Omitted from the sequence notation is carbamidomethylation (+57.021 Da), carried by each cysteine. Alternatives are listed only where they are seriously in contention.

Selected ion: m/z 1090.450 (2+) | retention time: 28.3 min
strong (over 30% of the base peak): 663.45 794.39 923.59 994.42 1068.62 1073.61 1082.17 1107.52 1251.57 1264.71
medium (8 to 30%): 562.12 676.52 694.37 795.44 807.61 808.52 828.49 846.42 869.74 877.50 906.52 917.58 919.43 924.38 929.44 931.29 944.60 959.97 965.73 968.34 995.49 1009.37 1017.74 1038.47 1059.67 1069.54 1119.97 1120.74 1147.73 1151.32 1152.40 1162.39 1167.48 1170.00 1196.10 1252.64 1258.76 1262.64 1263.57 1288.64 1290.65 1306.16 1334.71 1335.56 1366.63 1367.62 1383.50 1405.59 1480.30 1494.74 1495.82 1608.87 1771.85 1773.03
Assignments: 663.45 (y_6) | 794.39 (y_7 +M) | 923.59 (y_8 +E) | 994.42 (y_9 +A) | 1107.52 (y_10 +I) | 1251.57 (y_12 +GS) | 1366.63 (y_13 +D) | 1494.74 (y_14 +Q) | 1608.87 (y_15 +N) | 1771.85 (y_16 +Y) | 929.44 (b_7) | 1073.61 (b_9 +GS) | 906.52 (y_8-17) | 968.34 (b_8-18 or y_17^2) | 795.44 (y_7 M+1) | 995.49 (y_9 M+1) | 1252.64 (y_12 M+1) | 1367.62 (y_13 M+1) | 1773.03 (y_16 M+1)
What it could be:
1. MNYYNQDGSIAEMCGN[Deamidated]GVR: 95%
Modified residues: deamidation on N16; Explained intensity: 41%; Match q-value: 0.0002; From protein: Diaminopimelate epimerase (dapF, A0AAC9QUD1); Measured neutral mass: 2178.885 Da

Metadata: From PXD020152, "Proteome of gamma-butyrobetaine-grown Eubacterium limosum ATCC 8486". Species: Eubacterium limosum. Sample details: strain: ATCC 8486; genome: CP019962.1; material: cells; treatment: gamma-butyrobetaine as growth substrate; dose: 50 mM; medium: defined anaerobic low salt medium. Proteins were digested with trypsin. The measurements were made on Orbitrap Fusion. The fragment scans are low resolution (about ±0.5 m/z).